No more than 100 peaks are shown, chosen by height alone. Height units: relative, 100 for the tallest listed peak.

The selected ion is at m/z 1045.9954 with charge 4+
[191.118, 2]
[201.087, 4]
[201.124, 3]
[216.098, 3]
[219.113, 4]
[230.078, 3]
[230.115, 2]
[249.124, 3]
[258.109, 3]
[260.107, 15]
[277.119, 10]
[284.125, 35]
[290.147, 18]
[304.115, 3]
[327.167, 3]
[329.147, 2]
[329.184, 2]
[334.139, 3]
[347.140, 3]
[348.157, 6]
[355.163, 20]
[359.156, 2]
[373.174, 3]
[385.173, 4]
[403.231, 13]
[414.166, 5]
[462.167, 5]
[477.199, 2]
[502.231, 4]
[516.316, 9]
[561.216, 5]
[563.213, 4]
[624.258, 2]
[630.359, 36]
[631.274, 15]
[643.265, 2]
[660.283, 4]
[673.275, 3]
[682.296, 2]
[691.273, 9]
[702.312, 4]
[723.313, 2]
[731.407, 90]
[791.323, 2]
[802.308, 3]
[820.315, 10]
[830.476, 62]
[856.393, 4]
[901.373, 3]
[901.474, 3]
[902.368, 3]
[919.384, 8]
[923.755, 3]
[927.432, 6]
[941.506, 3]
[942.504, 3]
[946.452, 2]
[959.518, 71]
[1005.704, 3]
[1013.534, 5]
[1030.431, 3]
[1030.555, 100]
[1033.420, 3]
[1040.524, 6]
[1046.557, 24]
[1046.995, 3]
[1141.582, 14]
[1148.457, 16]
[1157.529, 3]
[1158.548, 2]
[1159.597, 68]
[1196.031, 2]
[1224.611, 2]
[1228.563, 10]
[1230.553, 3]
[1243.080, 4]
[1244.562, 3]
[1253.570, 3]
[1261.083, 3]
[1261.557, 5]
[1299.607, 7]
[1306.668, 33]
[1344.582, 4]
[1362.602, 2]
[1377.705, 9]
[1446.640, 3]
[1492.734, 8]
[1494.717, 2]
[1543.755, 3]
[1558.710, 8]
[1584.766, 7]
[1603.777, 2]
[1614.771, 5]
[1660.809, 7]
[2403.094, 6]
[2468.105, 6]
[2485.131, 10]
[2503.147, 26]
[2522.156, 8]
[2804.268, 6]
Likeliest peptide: MQSDTQEVNDITTLATLHYNGSTPADAFEAEVTNILDR (firm)
Modified residues: none
Calculated monoisotopic mass: 4179.9543 Da
Intensity explained: 81%
Bonds covered: 22 of 37
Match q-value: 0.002
Observed mass: 4179.952 Da
Residues whose order the peaks leave open: M1-Q2, I11-T23, P24-A25, D37-R38
Explained peaks:
internal AF-CO: 191.118
internal EA: 201.087
internal VT: 201.124
internal QS: 216.098
internal AF: 219.113
internal ND: 230.078
internal TQ: 230.115
internal FE-CO: 249.124
internal QE: 258.109
b2: 260.107
internal FE: 277.119
internal PAD: 284.125
y2: 290.147
internal SDT: 304.115
internal VND: 329.147
internal TNI: 329.184
internal DAF: 334.139
b3: 347.140
internal AFE: 348.157
internal PADA: 355.163
internal TQE: 359.156
internal TPAD: 385.173
y3: 403.231
b4: 462.167
internal FEAE: 477.199
internal PADAF: 502.231
y4: 516.316
b5: 563.213
y5: 630.359
internal PADAFE: 631.274
b6: 691.273
y6: 731.407
b7-H2O: 802.308
b7: 820.315
y7: 830.476
b8-H2O: 901.373
b8-H2O M+1: 902.368
b8: 919.384
y8-H2O: 941.506
y8-H2O M+1: 942.504
y8: 959.518
y9-NH3: 1013.534
y9: 1030.555
b9: 1033.420
y10-H2O: 1141.582
b10: 1148.457
y10: 1159.597
b23^2+: 1261.083
y11: 1306.668
b12-H2O: 1344.582
y12: 1377.705
y13: 1492.734
b14-H2O: 1558.710
y15: 1660.809
b22-NH3: 2403.094
b23-H2O: 2503.147
b26: 2804.268

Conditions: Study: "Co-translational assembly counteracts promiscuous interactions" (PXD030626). The sample was taken from Saccharomyces cerevisiae. The sample: material: affinity pull-down eluate. Digestion of the proteins employed trypsin. The spectra were recorded on Orbitrap Fusion Lumos. Processing: isotope clusters collapsed and converted to charge 1; other peaks left as measured.